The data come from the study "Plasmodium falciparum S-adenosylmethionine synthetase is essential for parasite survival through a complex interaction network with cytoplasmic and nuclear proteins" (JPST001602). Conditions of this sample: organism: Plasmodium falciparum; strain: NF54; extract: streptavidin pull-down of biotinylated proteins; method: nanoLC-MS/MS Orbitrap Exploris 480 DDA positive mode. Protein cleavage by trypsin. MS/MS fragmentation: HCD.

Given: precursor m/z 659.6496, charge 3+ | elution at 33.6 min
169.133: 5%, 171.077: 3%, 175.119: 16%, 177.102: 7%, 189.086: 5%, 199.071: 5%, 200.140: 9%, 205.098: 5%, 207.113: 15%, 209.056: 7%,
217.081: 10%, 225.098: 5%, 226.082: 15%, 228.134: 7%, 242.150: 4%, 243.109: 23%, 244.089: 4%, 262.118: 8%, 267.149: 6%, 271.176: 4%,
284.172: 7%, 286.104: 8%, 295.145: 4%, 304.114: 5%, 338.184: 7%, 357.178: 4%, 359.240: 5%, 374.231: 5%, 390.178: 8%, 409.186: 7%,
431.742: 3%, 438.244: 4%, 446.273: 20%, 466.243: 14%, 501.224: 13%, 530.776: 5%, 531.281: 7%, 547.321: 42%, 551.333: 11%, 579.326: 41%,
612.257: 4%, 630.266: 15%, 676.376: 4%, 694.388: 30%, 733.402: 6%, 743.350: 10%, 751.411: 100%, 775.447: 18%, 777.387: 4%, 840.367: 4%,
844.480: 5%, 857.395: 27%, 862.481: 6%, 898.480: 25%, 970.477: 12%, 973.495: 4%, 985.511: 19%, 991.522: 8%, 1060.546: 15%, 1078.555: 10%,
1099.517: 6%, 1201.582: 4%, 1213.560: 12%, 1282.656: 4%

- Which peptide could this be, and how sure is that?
  NQFFNLNEINIEGC[+57.0215]HK
Probability correct: 99%

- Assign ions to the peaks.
  284.172 y2, 501.224 y4, 630.266 y5, 743.350 y6, 857.395 y7, 970.477 y8, 1099.517 y9, 1213.560 y10, 243.109 b2, 390.178 b3, 612.257 y5-H2O, 840.367 y7-NH3, 225.098 b2-H2O, 226.082 b2-NH3, 357.178 internal-LNE, 409.186 internal-FFN
Probable second peptide in the scan: IQSHLPVSESFGFTSALR (3+), giving 175.119 y1, 242.150 b2, 359.240 y3, 446.273 y4, 466.243 b4, 547.321 y5, 579.326 b5, 676.376 b6, 694.388 y6, 751.411 y7, 775.447 b7, 862.481 b8, 898.480 y8, 985.511 y9, 991.522 b9, 1078.555 b10, 1201.582 y11